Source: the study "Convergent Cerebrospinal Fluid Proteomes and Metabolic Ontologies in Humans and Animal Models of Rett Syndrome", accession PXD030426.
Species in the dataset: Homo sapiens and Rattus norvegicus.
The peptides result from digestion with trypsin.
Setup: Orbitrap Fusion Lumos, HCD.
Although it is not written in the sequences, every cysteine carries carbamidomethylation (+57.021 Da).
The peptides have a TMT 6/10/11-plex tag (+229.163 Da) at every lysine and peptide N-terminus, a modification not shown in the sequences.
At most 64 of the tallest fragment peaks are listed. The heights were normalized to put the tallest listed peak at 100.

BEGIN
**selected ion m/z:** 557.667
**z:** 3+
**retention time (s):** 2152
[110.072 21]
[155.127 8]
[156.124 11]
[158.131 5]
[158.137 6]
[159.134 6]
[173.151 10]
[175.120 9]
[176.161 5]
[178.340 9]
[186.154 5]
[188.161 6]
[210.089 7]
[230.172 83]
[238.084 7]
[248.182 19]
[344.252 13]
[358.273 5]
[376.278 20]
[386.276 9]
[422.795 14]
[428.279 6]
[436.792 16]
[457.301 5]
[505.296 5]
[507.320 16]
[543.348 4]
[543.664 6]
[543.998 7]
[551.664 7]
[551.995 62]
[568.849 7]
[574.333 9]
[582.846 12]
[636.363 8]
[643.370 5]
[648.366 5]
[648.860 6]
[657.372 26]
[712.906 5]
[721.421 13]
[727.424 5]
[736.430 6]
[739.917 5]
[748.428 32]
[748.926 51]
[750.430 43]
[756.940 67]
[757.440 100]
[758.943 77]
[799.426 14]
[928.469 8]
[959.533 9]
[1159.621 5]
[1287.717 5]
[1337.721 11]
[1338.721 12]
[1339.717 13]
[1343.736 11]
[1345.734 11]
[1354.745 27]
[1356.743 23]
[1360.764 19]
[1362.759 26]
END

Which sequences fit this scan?
RKEYEMK [firm, 99%]

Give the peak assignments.
230.17 is cleaved tag; 552.00 is precursor-NH3³⁺; 376.28 is y1; 507.32 is y2; 436.79 is b3²⁺; 799.43 is y4; 582.85 is b5²⁺; 574.33 is b5-NH3²⁺; 386.28 is b1; 636.36 is y3; 928.47 is y5; 551.66 is precursor-H2O³⁺; 428.28 is b3-NH3²⁺; 643.37 is y6²⁺; 648.37 is b6²⁺

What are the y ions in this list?
y1, y2, y3, y4, y5 and y6.

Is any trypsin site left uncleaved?
2, namely after R1 and K2.

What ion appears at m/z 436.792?
m/z 436.792 corresponds to b3²⁺, i.e. the first 3 residues (RKE), charge 2+.